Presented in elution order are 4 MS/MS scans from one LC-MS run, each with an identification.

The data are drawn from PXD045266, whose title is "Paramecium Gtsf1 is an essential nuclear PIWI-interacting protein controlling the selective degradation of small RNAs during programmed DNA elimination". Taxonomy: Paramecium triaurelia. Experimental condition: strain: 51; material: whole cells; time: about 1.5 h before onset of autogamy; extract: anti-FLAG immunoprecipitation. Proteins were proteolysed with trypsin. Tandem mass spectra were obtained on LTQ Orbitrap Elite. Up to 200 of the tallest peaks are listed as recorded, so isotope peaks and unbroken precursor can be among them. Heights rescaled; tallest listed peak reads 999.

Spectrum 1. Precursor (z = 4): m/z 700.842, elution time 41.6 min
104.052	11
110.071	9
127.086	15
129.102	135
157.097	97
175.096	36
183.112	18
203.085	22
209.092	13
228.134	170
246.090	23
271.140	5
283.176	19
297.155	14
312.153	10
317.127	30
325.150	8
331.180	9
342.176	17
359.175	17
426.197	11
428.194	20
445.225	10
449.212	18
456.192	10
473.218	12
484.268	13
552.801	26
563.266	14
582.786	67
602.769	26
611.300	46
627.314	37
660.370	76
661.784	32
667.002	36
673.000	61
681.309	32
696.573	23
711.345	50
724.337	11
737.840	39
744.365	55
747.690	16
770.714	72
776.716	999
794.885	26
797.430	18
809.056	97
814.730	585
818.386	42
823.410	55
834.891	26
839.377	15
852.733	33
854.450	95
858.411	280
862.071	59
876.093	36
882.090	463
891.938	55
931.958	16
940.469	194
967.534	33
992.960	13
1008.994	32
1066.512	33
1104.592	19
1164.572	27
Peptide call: GVAMNPVDHPHGGGNQQHIGHPSTLSR (firm)
Modifications: none
Chemical formula: C117H182N42O37S
Bonds covered: 15 of 26
Assigned peaks: 660.37 -> y6, 797.43 -> y7, 854.45 -> y8, 967.53 -> y9, 484.27 -> y9++, 1104.59 -> y10, 552.80 -> y10++, 823.41 -> y16++, 891.94 -> y17++, 940.47 -> y18++, 627.31 -> y18+++, 1008.99 -> y19++, 673.00 -> y19+++, 1066.51 -> y20++, 711.35 -> y20+++, 744.37 -> y21+++, 1164.57 -> y22++, 776.72 -> y22+++, 814.73 -> y23+++, 858.41 -> y24+++, 882.09 -> y25+++, 157.10 -> b2, 228.13 -> b3, 359.18 -> b4, 473.22 -> b5, 931.96 -> y18-NH3++, 456.19 -> b5-NH3, 129.10 -> a2, 331.18 -> a4, 445.23 -> a5, 203.09 -> int AM, 246.09 -> int MN, 312.15 -> int PVD, 317.13 -> int AMN, 426.20 -> int NPVD, 449.21 -> int PVDH, 104.05 -> immonium M, 110.07 -> immonium H

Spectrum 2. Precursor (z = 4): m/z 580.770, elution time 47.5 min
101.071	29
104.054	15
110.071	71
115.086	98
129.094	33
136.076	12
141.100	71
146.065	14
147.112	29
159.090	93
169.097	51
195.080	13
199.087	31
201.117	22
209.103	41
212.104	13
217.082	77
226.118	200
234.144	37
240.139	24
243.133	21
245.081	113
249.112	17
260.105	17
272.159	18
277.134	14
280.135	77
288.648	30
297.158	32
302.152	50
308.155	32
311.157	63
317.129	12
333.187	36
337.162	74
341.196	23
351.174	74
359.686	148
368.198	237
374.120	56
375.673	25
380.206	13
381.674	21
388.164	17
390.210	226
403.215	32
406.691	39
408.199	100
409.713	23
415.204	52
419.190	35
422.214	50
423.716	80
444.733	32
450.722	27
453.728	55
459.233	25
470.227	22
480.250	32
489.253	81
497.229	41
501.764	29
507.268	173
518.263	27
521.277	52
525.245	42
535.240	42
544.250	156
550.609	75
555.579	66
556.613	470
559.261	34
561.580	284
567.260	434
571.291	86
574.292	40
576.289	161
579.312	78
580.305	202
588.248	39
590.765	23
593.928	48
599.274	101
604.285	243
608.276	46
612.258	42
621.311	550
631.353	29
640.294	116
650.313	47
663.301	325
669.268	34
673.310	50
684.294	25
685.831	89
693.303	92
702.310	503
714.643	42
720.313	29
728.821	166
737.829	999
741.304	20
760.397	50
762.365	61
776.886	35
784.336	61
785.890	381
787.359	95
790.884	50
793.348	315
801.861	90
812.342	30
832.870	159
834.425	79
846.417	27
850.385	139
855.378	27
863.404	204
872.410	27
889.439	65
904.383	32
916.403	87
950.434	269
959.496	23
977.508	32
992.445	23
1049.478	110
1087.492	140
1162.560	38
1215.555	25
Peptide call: QAHAVNPQAGMQHSAESWGTGR (firm)
Modifications: none
Chemical formula: C96H146N34O32S
Bonds covered: 14 of 21
Assigned peaks: 333.19 -> y3, 390.21 -> y4, 576.29 -> y5, 288.65 -> y5++, 863.40 -> y8, 950.43 -> y9, 1087.49 -> y10, 544.25 -> y10++, 1215.56 -> y11, 608.28 -> y11++, 702.31 -> y13++, 737.83 -> y14++, 801.86 -> y15++, 850.39 -> y16++, 567.26 -> y16+++, 337.16 -> b3, 408.20 -> b4, 507.27 -> b5, 621.31 -> b6, 311.16 -> b6++, 359.69 -> b7++, 846.42 -> b8, 423.72 -> b8++, 459.23 -> b9++, 663.30 -> b19+++, 559.26 -> y5-NH3, 280.14 -> y5-NH3++, 535.24 -> y10-H2O++, 599.27 -> y11-H2O++, 693.30 -> y13-H2O++, 728.82 -> y14-H2O++, 793.35 -> y15-NH3++, 489.25 -> b5-H2O, 604.29 -> b6-NH3, 302.15 -> b6-H2O++, 351.17 -> b7-NH3++, 415.20 -> b8-NH3++, 450.72 -> b9-NH3++, 101.07 -> a1, 380.21 -> a4, 209.10 -> int AH, 212.10 -> int NP, 217.08 -> int ES, 226.12 -> int PQ, 260.11 -> int MQ, 297.16 -> int PQA, 317.13 -> int GMQ, 388.16 -> int QAGM, 422.21 -> int HAVN, 104.05 -> immonium M, 110.07 -> immonium H, 159.09 -> immonium W
Probably co-isolated: APTVAHIGETVGDEQSK (3+), giving 147.11 -> y1, 169.10 -> b2, 234.14 -> y2, 762.37 -> y7, 977.51 -> b10, 1049.48 -> y10, 1162.56 -> y11

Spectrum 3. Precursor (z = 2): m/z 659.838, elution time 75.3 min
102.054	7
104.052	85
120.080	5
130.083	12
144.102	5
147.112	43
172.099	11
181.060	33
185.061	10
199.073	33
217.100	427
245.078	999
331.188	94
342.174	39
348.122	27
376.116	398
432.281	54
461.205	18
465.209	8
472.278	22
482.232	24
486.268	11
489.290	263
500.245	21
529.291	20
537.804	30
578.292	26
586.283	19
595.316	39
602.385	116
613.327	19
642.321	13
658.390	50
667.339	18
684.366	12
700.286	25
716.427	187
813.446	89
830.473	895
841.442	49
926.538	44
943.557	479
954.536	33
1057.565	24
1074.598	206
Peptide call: DEMINNLGTIAK (firm)
Modifications: none
Chemical formula: C55H95N15O20S
Bonds covered: 7 of 11
Assigned peaks: 147.11 -> y1, 432.28 -> y4, 602.39 -> y6, 716.43 -> y7, 830.47 -> y8, 943.56 -> y9, 472.28 -> y9++, 1074.60 -> y10, 537.80 -> y10++, 245.08 -> b2, 376.12 -> b3, 130.08 -> y1-NH3, 813.45 -> y8-NH3, 926.54 -> y9-NH3, 1057.57 -> y10-NH3, 529.29 -> y10-NH3++, 348.12 -> a3, 342.17 -> int INN, 102.05 -> immonium E, 104.05 -> immonium M

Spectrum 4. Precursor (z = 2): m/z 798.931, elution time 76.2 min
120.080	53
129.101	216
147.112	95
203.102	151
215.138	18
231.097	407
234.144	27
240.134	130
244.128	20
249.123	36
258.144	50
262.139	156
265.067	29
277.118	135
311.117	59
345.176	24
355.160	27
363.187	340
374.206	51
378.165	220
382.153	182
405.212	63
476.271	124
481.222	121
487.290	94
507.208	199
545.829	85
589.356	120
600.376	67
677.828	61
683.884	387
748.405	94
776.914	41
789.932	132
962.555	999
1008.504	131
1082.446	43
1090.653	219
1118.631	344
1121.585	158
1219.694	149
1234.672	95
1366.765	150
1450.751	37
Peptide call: TEFEKPYILITDK (firm)
Modifications: none
Chemical formula: C75H117N15O23
Bonds covered: 10 of 12
Assigned peaks: 147.11 -> y1, 262.14 -> y2, 363.19 -> y3, 476.27 -> y4, 589.36 -> y5, 962.56 -> y8, 1090.65 -> y9, 545.83 -> y9++, 1219.69 -> y10, 1366.77 -> y11, 683.88 -> y11++, 748.41 -> y12++, 231.10 -> b2, 378.17 -> b3, 507.21 -> b4, 1008.50 -> b8, 1121.59 -> b9, 1234.67 -> b10, 1450.75 -> b12, 129.10 -> y1-H2O, 244.13 -> y2-H2O, 345.18 -> y3-H2O, 203.10 -> a2, 789.93 -> prec-H2O++, 215.14 -> int IT, 240.13 -> int EK-H2O, 249.12 -> int EF-CO, 258.14 -> int EK, 277.12 -> int EF, 374.21 -> int PYI, 405.21 -> int FEK, 487.29 -> int PYIL, 600.38 -> int PYILI, 120.08 -> immonium F